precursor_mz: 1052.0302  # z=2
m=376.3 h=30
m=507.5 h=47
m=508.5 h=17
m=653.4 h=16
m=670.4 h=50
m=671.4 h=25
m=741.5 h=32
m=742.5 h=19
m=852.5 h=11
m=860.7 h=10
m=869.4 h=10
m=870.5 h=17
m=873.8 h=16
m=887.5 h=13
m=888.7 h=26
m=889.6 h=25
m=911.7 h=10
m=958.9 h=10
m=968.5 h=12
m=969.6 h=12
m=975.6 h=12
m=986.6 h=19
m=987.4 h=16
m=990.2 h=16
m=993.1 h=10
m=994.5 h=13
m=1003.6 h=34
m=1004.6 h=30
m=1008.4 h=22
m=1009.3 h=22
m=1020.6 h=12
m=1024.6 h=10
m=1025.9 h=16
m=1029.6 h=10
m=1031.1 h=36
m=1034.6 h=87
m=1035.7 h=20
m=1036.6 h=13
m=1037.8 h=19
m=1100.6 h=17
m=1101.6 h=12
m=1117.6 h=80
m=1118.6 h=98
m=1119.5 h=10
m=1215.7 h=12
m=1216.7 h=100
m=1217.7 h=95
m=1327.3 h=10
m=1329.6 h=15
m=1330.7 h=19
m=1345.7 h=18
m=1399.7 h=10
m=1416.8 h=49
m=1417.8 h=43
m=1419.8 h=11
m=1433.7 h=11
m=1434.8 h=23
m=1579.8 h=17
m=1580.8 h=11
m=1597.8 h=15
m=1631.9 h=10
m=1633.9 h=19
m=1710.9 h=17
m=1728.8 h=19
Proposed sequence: LEDLSESIVNDFAYMK(tmt) [0.99]
Formula: C91[13C]4H148N19[15N]O31S | Monoisotopic mass: 2102.0445 Da | Error: +0.7 ppm | Bonds covered: 10 of 15 | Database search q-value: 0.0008 | From protein: Transmembrane emp24 domain-containing protein 10 (Tmed10, Q9D1D4) | Species: Mus musculus | Observed mass: 2102.046 Da | Order not shown by the fragments: L1-D3, L4-E6, S7-I8
Ions assigned: 1216.7: y8+; 1217.7: y8+ isotope; 1117.6: y7+; 670.4: y3+; 1416.8: y10+; 507.5: y2+; 1417.8: y10+ isotope; 1003.6: y6+; 741.5: y4+; 376.3: y1+; 888.7: y5+; 671.4: y3+ isotope; 742.5: y4+ isotope; 986.6: b9+ or y6-NH3+; 1345.7: b12-NH3+; 1100.6: b10+; 870.5: y5-H2O+ or b8-NH3+; 508.5: y2+ isotope; 1579.8: b14-NH3+; 1710.9: b15-NH3+; 873.8: y13++; 653.4: y3-NH3+; 887.5: b8+; 1215.7: b11+; 968.5: b9-H2O+; 1101.6: b10+ isotope; 1433.7: b13+; 1580.8: b14-NH3+ isotope

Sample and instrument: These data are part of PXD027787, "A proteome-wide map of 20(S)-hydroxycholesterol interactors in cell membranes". The sample under study is from Mus musculus. Conditions of this sample: strain: NIH3T3; material: cell lysate; extract: biotinylated 20(S)-hydroxycholesterol probe pulldown; method: TMT6plex labelling, real-time search. The protease used was trypsin. The peptide ions were fragmented by CID. Low-resolution MS/MS; allow 0.5 m/z on fragment masses.